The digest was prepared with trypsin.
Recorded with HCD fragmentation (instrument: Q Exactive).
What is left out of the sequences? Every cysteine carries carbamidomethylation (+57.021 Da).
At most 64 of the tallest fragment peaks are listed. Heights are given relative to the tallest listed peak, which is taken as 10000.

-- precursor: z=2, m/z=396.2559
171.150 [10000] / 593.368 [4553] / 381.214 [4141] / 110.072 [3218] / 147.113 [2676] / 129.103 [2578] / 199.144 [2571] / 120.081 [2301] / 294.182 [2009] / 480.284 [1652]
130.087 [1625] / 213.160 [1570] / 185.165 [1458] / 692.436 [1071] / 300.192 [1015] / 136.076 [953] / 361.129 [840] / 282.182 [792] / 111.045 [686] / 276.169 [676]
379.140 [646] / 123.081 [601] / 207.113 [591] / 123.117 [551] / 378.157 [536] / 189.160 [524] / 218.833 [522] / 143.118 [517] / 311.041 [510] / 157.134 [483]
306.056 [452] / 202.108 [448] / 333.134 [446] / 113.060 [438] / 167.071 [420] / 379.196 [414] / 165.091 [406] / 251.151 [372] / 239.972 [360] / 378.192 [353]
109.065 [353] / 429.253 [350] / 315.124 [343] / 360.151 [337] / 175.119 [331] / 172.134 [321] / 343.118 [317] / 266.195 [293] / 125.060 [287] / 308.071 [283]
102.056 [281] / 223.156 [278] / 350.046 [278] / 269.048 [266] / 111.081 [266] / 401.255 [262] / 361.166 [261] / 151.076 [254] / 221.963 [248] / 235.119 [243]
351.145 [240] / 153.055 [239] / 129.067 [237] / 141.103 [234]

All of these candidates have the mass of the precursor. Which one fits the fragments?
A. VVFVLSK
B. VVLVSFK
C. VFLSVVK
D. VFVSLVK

B, i.e. VVLVSFK. Matched b and y ions: 4 for A, 7 for B, 2 for C and 2 for D.

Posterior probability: 99%
Fragment matches: 171.150 = a2; 593.368 = y5; 381.214 = y3; 147.113 = y1; 129.103 = y1-H2O; 199.144 = b2; 120.081 = imm. F; 294.182 = y2; 480.284 = y4; 130.087 = y1-NH3; 213.160 = int(VL); 185.165 = int(VL-CO); 692.436 = y6; 300.192 = int(LVS); 282.182 = int(LVS-H2O)